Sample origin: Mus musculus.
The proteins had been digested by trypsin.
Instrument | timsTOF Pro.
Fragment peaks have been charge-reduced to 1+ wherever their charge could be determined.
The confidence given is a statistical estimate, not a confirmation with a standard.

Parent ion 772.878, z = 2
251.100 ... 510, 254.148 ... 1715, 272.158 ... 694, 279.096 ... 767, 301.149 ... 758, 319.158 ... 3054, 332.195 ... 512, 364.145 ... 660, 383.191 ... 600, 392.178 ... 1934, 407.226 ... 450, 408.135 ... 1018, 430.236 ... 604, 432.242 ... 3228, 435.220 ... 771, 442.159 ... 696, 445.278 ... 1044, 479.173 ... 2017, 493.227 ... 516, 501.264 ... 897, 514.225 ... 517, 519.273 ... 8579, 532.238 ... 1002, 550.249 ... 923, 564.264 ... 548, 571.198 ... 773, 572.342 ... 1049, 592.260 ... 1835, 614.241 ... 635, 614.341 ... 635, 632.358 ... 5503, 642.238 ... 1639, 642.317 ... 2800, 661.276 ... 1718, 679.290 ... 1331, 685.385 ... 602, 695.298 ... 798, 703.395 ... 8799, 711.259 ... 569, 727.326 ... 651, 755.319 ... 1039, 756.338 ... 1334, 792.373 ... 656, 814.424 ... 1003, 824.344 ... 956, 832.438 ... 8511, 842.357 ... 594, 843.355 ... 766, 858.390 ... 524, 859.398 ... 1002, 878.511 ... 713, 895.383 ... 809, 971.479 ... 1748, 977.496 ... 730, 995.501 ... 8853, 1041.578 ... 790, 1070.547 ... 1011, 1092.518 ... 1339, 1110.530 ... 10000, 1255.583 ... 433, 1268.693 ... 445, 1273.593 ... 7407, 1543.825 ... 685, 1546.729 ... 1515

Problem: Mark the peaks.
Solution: 319.158 y3; 432.242 y4; 519.273 y5; 632.358 y6; 703.395 y7; 832.438 y8; 995.501 y9; 1110.530 y10; 1273.593 y11; 272.158 b3; 435.220 b4; 550.249 b5; 842.357 b7; 301.149 y3-18; 501.264 y5-18; 614.341 y6-18; 685.385 y7-18; 814.424 y8-18; 977.496 y9-18; 1092.518 y10-18; 1255.583 y11-18; 254.148 b3-18; 532.238 b5-18; 695.298 b6-18; 824.344 b7-18; 895.383 b8-18; 407.226 a4; 251.100 internal YD-28; 279.096 internal YD; 392.178 internal IYD; 408.135 internal DYE; 442.159 internal YDY; 479.173 internal DYEA; 493.227 internal TIYD; 571.198 internal YDYE

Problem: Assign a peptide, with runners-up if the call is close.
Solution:
* GTIYDYEALSLN(deam)GK - probable, 95%

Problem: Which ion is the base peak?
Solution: The signal at m/z 1110.530 corresponds to y10, namely the last 10 residues (DYEALSLNGK), charge 1+.